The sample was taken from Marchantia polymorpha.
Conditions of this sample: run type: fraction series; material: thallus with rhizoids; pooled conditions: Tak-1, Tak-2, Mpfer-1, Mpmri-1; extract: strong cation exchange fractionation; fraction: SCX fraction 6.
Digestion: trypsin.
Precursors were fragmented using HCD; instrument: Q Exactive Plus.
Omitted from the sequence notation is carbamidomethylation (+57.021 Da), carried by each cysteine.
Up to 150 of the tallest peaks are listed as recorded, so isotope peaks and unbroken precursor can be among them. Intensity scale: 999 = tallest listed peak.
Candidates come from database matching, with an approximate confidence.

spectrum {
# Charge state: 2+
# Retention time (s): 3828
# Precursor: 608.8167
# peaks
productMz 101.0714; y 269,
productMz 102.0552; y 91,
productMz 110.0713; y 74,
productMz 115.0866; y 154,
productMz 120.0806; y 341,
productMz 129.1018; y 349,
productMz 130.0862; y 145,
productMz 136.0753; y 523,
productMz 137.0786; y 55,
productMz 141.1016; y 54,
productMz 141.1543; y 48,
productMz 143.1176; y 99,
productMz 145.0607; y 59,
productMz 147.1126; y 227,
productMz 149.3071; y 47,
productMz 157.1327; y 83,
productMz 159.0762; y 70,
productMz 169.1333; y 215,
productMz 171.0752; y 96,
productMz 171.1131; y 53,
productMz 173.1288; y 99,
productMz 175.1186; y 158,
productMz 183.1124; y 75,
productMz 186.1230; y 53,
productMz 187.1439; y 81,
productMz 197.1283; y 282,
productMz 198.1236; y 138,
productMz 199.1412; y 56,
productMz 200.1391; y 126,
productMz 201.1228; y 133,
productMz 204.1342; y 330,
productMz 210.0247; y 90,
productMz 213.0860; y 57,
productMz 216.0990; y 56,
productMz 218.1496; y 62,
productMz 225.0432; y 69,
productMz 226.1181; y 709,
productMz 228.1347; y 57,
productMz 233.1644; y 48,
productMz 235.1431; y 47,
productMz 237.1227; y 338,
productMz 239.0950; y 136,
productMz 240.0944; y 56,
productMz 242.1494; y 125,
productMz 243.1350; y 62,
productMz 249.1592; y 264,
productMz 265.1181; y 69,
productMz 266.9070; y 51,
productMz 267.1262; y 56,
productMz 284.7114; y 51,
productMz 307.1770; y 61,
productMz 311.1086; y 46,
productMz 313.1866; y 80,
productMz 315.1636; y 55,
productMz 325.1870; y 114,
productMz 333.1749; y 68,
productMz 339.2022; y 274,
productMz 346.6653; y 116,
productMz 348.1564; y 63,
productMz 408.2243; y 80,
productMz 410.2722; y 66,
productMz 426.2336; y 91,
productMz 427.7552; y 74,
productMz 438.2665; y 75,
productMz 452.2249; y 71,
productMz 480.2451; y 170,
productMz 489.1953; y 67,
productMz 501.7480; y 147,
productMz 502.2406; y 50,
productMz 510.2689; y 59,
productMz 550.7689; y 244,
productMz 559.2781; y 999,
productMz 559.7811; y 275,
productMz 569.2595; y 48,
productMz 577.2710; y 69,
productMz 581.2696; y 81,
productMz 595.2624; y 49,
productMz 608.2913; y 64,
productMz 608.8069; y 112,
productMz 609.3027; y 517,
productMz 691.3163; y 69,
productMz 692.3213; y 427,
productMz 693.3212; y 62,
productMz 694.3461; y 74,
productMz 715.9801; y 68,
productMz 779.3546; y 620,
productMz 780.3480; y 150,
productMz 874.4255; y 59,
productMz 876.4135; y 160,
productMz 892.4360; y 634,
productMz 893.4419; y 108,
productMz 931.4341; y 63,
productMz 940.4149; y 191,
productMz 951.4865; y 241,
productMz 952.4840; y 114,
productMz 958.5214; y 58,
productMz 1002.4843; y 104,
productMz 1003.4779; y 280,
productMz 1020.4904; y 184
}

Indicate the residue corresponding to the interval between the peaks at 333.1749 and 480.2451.
Observed difference: 147.0702. Matching residue: phenylalanine (F). Residue mass: 147.0684.

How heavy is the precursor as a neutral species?
By the relation M = (m/z − 1.00728) × 2, M is 1215.619 Da.

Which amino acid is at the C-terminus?
K, that is, lysine.

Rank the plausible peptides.
VPQLSPDFEGK [0.99]

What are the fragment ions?
immonium Q	101.0714
immonium E	102.0552
immonium F	120.0806
y1-H2O+	129.1018
y1-NH3+	130.0862
y1+	147.1126
a2+	169.1333
LS-CO internal	173.1288
LS-H2O internal	183.1124
y2-H2O+	186.1230
b2+	197.1283
PQ-CO internal	198.1236
LS internal	201.1228
y2+	204.1342
PD internal	213.0860
PQ internal	226.1181
QL internal	242.1494
b3-H2O+	307.1770
y3-H2O+	315.1636
b3+	325.1870
y3+	333.1749
PQL internal	339.2022
y6++	346.6653
a4+	410.2722
PQLS internal	426.2336
b4+	438.2665
y4+	480.2451
PDFE internal	489.1953
y9-H2O++	501.7480
y9-NH3++	502.2406
y10-NH3++	550.7689
y10++	559.2781
y10++ 13C	559.7811
y5+	595.2624
y6+	692.3213
y6+ 13C	693.3212
y7+	779.3546
y8-H2O+	874.4255
y8+	892.4360
y8+ 13C	893.4419
y9-H2O+	1002.4843
y9-NH3+	1003.4779
y9+	1020.4904